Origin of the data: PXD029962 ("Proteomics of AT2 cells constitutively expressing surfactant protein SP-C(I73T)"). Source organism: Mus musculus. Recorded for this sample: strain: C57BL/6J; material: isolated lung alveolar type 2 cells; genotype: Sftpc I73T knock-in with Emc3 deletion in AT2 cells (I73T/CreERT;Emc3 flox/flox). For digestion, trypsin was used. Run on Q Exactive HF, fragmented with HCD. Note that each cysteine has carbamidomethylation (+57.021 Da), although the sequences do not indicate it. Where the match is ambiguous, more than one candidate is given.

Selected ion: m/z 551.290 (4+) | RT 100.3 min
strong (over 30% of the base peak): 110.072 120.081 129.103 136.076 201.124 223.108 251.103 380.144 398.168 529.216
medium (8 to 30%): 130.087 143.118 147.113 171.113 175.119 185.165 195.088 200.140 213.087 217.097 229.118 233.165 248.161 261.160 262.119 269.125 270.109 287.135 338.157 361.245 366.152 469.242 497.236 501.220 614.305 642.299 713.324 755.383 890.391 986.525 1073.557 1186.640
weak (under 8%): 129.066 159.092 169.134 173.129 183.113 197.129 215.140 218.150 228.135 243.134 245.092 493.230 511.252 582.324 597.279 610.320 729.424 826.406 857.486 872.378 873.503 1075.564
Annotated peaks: 147.113 [y1 +K] | 248.161 [y2 +T] | 361.245 [y3 +I] | 729.424 [y6 +RPD] | 857.486 [y7 +Q] | 986.525 [y8 +E] | 1073.557 [y9 +S] | 1186.640 [y10 +L] | 195.088 [b2 +HG] | 366.152 [b4 +GN] | 529.216 [b5 +Y] | 642.299 [b6 +L] | 755.383 [b7 +L] | 129.103 [y1-H2O] | 130.087 [y1-NH3] | 338.157 [a4] | 501.220 [a5] | 614.305 [a6] | 110.072 [imm H] | 120.081 [imm F] | 136.076 [imm Y]
Assignment: HGGNYLLFNLSEQRPDITK
Match probability: 99%
Modifications: none | Molecular formula: C98H152N28O30 | Calculated mass: 2201.1229 Da | Matched intensity: 47% | Cleavages seen: 13 of 18 | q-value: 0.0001 | Protein match: Tensin-1 (Tns1, E9Q0S6) | Residues: 222-240 | Neutral mass: 2201.131 Da